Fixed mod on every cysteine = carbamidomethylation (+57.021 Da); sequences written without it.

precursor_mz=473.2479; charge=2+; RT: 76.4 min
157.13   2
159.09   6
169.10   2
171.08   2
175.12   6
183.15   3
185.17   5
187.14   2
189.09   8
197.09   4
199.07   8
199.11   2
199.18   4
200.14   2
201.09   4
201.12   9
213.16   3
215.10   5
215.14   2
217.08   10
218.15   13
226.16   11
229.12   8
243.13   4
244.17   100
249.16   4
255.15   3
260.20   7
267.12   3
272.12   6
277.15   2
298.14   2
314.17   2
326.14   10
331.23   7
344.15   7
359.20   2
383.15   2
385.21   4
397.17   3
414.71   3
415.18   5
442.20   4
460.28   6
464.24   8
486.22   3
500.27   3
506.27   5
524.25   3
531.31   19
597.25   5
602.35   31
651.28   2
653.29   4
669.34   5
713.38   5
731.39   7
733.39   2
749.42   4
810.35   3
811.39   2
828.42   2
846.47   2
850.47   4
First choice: YLYPAYR [0.80]
Precursor neutral mass: 944.481 Da
Peak labels: 175.12 (y(1)); 249.16 (a(2)); 277.15 (b(2)); 464.24 (precursor-H2O 2+); 506.27 (y(4)); 669.34 (y(5))

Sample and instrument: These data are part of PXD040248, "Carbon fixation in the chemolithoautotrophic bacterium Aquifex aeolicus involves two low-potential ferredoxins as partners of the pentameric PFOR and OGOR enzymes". Origin (species): Aquifex aeolicus. Recorded for this sample: strain: VF5; material: cells; medium: SME mineral medium with thiosulfate under H2/CO2; time: late exponential phase; extract: total protein extract (5% SDS), S-Trap digestion. Protease for the digest: trypsin. The instrument in this experiment was Q Exactive; ions were fragmented by HCD.